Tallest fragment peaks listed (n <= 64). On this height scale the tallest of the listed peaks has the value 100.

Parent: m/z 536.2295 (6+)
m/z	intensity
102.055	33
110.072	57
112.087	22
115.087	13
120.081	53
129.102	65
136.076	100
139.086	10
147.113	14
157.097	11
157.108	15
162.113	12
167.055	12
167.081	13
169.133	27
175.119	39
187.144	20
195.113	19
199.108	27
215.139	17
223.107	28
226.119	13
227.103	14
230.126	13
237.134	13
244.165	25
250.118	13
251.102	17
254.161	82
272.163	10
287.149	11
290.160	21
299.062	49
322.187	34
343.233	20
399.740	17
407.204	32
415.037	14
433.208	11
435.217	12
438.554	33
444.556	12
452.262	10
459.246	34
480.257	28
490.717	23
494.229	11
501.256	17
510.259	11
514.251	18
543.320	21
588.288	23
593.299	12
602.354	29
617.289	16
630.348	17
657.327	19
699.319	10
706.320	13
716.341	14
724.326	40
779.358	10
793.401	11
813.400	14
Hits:
1. RPPEEDFRHS[+79.9663]PEEDFRQS[+79.9663]PQEHFR, 99%
PTMs: phosphorylation on S10 and phosphorylation on S18; Precursor mass error: +1.1 ppm; Matched intensity: 44%; From protein: RNA-binding protein 12B (RBM12B, Q8IXT5); Residues: 701-724; Neutral mass: 3211.333 Da; Residues whose order the peaks leave open: R1-P2, P3-E4, E5-D6, F7-R8, H9-D14, F15-S18
What each peak is: 102.055 -> imm E, 110.072 -> imm H, 112.087 -> imm R-NH3, 120.081 -> imm F, 157.108 -> y1-H2O, 175.119 -> y1, 230.126 -> y3++, 237.134 -> b2-NH3, 254.161 -> b2, 322.187 -> y2, 407.204 -> y6++, 452.262 -> a4, 459.246 -> y3, 480.257 -> b4, 514.251 -> b8++, 588.288 -> y4, 617.289 -> b10-H3PO4++, 657.327 -> y10-H3PO4++, 699.319 -> y5-NH3, 706.320 -> y10++, 716.341 -> y5, 724.326 -> b6, 779.358 -> y12-H3PO4++, 813.400 -> y6

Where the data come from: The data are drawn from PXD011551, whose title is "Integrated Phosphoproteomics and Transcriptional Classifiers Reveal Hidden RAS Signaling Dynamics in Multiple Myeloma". The specimen is from Homo sapiens. Recorded for this sample: health: multiple myeloma; strain: AMO-1; extract: phosphopeptide enrichment (Fe3+-IMAC). The digestion used trypsin. Instrument and fragmentation method: Q Exactive Plus, HCD.